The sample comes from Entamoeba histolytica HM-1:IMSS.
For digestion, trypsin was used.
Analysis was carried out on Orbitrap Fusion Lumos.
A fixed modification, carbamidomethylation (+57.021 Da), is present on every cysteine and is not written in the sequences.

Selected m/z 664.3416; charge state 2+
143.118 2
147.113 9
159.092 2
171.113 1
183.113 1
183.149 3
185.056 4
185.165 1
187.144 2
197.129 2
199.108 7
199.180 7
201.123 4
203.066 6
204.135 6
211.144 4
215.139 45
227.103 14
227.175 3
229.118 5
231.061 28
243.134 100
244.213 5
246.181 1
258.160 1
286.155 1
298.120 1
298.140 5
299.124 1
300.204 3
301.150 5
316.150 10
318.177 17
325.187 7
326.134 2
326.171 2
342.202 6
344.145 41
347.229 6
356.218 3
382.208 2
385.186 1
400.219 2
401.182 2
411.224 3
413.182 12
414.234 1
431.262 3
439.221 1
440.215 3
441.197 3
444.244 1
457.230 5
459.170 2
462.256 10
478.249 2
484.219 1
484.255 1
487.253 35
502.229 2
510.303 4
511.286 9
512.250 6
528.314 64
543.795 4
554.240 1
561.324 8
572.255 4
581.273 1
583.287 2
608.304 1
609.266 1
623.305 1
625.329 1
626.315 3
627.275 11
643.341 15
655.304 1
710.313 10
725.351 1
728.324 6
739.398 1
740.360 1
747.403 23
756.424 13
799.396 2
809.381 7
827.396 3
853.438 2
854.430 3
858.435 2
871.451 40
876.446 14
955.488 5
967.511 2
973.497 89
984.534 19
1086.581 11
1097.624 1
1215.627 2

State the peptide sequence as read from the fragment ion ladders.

At charge 2+, a precursor m/z of 664.3416 gives a neutral mass of 1326.669 Da.

y ladder from the C-terminus, baseline water + proton = 19.018:
y1 147.113: +128.095 = K
y2 204.135: +57.022 = G
y3 318.177: +114.042 = N
y4 431.262: +113.085 = L/I
y5 528.314: +97.052 = P
y6 643.341: +115.027 = D
y7 756.424: +113.083 = L/I
y8 871.451: +115.027 = D
y9 984.534: +113.083 = L/I
y10 1097.624: +113.090 = L/I
Subtracting the last y ion from MH+: 230.05 = maybe D + D

Stepping through the b ions from the N-terminus, beginning from a proton (1.007):
b2 231.061: +230.054 = maybe D + D
b3 344.145: +113.084 = L/I
b4 457.230: +113.085 = L/I
b5 572.255: +115.025 = D

Reading, N- to C-terminus: <230.054>LLDLDPLNGK (unresolved stretches are given as masses). Leu and Ile weigh the same, so both are written L.

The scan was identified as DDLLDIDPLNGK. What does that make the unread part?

230.054 = DD (calculated 230.054)
Calculated mass 1326.667 Da; observed 1326.669 Da.

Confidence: 99%
Peaks accounted for:
528.31 → y5
344.15 → b3
871.45 → y8
231.06 → b2
984.53 → y9
318.18 → y3
643.34 → y6
756.42 → y7
316.15 → a3
147.11 → y1
511.29 → y5-17
325.19 → int PLN
342.20 → int DLL
203.07 → a2
204.14 → y2
457.23 → b4
301.15 → y3-17
572.26 → b5
854.43 → y8-17
431.26 → y4
440.22 → int DPLN
626.32 → y6-17
441.20 → int DIDP
326.17 → int IDP
382.21 → int PLNG
326.13 → b3-18
853.44 → y8-18
967.51 → y9-17
414.23 → y4-17
625.33 → y6-18
484.26 → y9-17(2+)
554.24 → b5-18
1097.62 → y10
739.40 → y7-17
439.22 → b4-18
Probable co-eluting peptide: LEIPEWVDTVK/2 at m/z 664.86, with b2 243.13, y2 246.18, y3 347.23, b3 356.22, y4 462.26, y5 561.32, y6 747.40, y7 876.45, y8 973.50, y9 1086.58, y10 1215.63